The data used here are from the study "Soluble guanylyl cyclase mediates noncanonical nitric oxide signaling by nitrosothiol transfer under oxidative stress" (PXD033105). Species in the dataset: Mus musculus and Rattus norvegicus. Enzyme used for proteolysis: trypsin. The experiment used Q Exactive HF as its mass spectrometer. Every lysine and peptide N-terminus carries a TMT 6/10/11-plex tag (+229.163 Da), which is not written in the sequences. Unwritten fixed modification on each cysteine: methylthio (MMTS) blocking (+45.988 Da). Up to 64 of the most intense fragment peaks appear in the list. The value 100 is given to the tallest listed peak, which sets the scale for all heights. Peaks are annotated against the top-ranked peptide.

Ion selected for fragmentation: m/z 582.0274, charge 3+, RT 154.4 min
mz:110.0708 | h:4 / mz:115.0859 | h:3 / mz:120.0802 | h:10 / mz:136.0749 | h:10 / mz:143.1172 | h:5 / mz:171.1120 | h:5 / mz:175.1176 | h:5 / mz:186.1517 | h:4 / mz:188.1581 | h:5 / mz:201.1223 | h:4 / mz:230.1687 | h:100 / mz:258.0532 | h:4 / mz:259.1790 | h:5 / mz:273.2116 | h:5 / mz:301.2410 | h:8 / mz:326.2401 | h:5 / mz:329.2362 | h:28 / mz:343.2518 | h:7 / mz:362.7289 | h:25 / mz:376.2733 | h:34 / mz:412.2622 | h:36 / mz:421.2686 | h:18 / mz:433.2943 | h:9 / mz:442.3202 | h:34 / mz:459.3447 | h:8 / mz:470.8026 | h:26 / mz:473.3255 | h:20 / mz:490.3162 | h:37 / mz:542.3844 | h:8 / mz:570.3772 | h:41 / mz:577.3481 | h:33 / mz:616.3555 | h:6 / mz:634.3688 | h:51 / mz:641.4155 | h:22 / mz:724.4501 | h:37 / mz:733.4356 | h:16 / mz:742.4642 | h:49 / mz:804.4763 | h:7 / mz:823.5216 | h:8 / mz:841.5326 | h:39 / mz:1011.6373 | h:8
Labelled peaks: 376.27 is y1; 433.29 is y2; 490.32 is y3; 577.35 is y4; 634.37 is y5; 733.44 is y6; 804.48 is y7; 329.24 is b1; 442.32 is b2; 570.38 is b3; 641.42 is b4; 742.46 is b5; 841.53 is b6; 1011.64 is b8; 616.36 is y5-H2O; 724.45 is b5-H2O; 823.52 is b6-H2O; 301.24 is a1; 542.38 is a3; 143.12 is internal-VA-CO; 171.11 is internal-VA; 201.12 is internal-TV; 230.17 is tag ion
Interpretation: VLQATVVAVGSGGK [confident]
Calculated monoisotopic mass: 1743.0660 Da
Mass error: -3.2 ppm
Bond coverage: 13 of 13
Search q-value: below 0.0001
Neutral mass: 1743.060 Da
Residues the ladder does not order: none